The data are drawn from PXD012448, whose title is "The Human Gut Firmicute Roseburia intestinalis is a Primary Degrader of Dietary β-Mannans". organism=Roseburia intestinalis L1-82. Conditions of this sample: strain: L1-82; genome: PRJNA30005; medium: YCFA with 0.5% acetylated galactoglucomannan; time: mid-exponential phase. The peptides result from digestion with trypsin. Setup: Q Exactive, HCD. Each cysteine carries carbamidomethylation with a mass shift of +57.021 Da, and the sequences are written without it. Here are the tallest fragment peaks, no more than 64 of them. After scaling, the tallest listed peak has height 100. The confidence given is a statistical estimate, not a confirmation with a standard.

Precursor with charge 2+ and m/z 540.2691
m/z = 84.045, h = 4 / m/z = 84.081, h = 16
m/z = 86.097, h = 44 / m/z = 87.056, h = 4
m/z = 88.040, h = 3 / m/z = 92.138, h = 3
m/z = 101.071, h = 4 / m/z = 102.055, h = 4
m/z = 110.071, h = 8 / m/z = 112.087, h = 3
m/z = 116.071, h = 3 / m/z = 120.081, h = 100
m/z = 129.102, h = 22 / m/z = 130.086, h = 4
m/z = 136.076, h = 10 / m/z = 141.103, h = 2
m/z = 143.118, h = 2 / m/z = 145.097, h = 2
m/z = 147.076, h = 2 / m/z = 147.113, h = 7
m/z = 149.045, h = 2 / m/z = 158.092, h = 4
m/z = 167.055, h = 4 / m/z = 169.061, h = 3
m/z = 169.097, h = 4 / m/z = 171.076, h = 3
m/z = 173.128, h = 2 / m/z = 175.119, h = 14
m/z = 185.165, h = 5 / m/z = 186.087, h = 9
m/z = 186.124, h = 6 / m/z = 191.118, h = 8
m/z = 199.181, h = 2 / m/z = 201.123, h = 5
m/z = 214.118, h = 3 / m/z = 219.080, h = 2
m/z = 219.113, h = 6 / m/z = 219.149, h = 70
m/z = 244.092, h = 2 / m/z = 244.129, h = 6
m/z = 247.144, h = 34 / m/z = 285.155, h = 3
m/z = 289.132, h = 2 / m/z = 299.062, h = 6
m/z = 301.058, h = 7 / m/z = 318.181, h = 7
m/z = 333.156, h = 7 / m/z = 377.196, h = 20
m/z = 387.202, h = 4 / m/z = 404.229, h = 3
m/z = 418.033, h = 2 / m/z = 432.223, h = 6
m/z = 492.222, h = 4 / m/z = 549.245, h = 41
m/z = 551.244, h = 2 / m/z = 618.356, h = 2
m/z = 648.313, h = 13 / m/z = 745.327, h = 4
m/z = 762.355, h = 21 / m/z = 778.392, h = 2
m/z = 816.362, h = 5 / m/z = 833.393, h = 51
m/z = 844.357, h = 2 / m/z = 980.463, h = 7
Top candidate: VFANVGDAMR (very high, 99%)
PTMs: none
Calculated mass: 1078.5230 Da
Error: +0.6 ppm
Intensity explained: 69%
Bonds covered: 8 of 9
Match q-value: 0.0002
Source protein: 3-methyl-2-oxobutanoate hydroxymethyltransferase (panB, C7GCJ1)
Position in protein: 235-244
Peak labels: 175.119 y1, 377.196 y3, 492.222 y4, 549.245 y5, 648.313 y6, 762.355 y7, 833.393 y8, 980.463 y9, 247.144 b2, 318.181 b3, 432.223 b4, 158.092 y1-NH3, 289.132 y2-NH3, 745.327 y7-NH3, 816.362 y8-NH3, 219.149 a2, 404.229 a4, 186.087 internal-AN, 186.124 internal-NV-CO, 191.118 internal-FA-CO, 214.118 internal-NV, 219.113 internal-FA, 244.092 internal-GDA, 285.155 internal-ANV, 333.156 internal-FAN, 87.056 imm(N), 88.040 imm(D), 112.087 imm(R-NH3), 120.081 imm(F)